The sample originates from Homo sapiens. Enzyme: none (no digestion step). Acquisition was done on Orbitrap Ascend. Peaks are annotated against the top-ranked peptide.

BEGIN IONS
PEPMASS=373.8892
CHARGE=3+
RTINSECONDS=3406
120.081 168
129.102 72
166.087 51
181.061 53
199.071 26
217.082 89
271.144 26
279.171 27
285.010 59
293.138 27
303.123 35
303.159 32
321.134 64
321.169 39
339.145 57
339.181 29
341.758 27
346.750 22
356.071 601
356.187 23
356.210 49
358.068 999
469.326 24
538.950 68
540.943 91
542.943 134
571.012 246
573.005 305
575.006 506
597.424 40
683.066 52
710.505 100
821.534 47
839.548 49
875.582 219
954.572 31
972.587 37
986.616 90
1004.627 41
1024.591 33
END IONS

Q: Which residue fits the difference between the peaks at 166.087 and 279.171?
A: The distance between the peaks is 113.084, which fits the residue mass of leucine or isoleucine (L/I), 113.084.

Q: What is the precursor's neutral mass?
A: 1118.646 Da, calculated as (m/z − 1.00728) × 3.

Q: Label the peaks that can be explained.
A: 166.087 -> y1 +F, 279.171 -> y2 +L, 875.582 -> y7, 1004.627 -> y8 +E, 954.572 -> b8, 986.616 -> y8-H2O, 217.082 -> a2, 120.081 -> immonium F

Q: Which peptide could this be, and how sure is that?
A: DEARIKKLF
Confidence in the match: 99%

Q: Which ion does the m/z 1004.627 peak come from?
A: The ion y8 accounts for m/z 1004.627: the last 8 residues (EARIKKLF), charge 1+.